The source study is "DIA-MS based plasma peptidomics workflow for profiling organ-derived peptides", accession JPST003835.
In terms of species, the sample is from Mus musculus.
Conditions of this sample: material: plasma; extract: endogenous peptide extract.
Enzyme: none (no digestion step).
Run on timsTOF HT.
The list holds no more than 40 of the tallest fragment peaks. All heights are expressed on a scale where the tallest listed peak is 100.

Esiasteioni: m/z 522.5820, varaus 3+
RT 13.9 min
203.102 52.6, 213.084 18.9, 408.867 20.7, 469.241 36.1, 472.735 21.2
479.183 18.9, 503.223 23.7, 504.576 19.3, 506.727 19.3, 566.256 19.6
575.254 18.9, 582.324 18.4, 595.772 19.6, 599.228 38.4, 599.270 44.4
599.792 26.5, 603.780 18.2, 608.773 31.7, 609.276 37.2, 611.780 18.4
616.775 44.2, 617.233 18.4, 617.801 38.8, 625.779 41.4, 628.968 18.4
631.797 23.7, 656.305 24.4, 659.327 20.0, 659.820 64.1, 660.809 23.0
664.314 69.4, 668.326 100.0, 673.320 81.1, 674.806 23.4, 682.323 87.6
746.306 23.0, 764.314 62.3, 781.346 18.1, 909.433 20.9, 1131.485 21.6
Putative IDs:
* EEKDDFKQETLPS (probable, 90%)
PTMs: none
Molecular formula: C67H104N16O27
Calculated monoisotopic mass: 1564.7257 Da
Precursor error: -1.0 ppm
Matched intensity: 38%
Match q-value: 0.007
Protein: Osteopontin (Spp1, P10923)
Residues: 63-75
Protein's organism: Mus musculus
Residues the ladder does not order: E1-D5, K7-E9, P12-S13
Fragment annotation:
203.102 52.6 y2, 213.084 18.9 n/a, 408.867 20.7 n/a, 469.241 36.1 n/a, 472.735 21.2 n/a
479.183 18.9 n/a, 503.223 23.7 n/a, 504.576 19.3 n/a, 506.727 19.3 n/a, 566.256 19.6 b9-H2O^2+
575.254 18.9 b9^2+, 582.324 18.4 n/a, 595.772 19.6 n/a, 599.228 38.4 b5-H2O, 599.270 44.4 n/a
599.792 26.5 n/a, 603.780 18.2 n/a, 608.773 31.7 n/a, 609.276 37.2 n/a, 611.780 18.4 n/a
616.775 44.2 b10-H2O^2+, 617.233 18.4 b5, 617.801 38.8 n/a, 625.779 41.4 b10^2+, 628.968 18.4 n/a
631.797 23.7 n/a, 656.305 24.4 n/a, 659.327 20.0 n/a, 659.820 64.1 n/a, 660.809 23.0 n/a
664.314 69.4 n/a, 668.326 100.0 n/a, 673.320 81.1 b11-H2O^2+, 674.806 23.4 n/a, 682.323 87.6 b11^2+
746.306 23.0 b6-H2O, 764.314 62.3 b6, 781.346 18.1 n/a, 909.433 20.9 n/a, 1131.485 21.6 b9-H2O